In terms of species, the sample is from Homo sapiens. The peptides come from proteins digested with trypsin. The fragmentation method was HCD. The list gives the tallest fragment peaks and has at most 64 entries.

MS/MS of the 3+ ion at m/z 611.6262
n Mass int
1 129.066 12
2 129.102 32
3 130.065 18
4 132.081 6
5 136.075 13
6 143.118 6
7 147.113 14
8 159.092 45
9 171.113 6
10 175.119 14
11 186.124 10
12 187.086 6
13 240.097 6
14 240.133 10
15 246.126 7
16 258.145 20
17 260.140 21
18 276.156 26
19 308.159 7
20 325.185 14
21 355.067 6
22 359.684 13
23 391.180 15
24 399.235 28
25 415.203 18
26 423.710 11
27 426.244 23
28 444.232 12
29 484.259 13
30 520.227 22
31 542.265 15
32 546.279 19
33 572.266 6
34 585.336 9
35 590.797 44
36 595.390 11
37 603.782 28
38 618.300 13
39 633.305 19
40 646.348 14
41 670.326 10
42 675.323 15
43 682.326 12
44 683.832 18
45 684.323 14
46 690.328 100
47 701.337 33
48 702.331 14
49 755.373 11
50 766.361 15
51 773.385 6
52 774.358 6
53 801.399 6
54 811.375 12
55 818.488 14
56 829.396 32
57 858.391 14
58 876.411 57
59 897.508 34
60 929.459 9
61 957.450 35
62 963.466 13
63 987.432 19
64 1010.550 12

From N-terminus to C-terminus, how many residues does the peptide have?
Residue count: 14.

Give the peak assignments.
y1+ +K 147.113; y2+ +E 276.156; y3+ +D 391.180; y4+ +E 520.227; y5+ +L 633.305; y6+ +G 690.328; y7+ +W 876.411; b3+ +TWR 444.232; b5+ +EQ 701.337; b6+ +Q 829.396; b6++ 415.203; b7+ +Q 957.450; b8++ +W 572.266; y1-H2O+ 129.102; y2-H2O+ 258.145; y3-H2O++ 187.086; y5-H2O++ 308.159; y7-H2O+ 858.391; y8-NH3+ 987.432; b5-NH3+ 684.323; b6-H2O+ 811.375; a2+ 260.140; a6+ 801.399; a7+ 929.459; int GL-CO 143.118; int GL 171.113; int REQQ 542.265; imm. W 159.092

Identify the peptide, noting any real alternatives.
TWREQQQWGLEDEK
Probability correct: 0.99

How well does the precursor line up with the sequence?
Since the calculated m/z is 611.6236, the error works out to +4.3 ppm.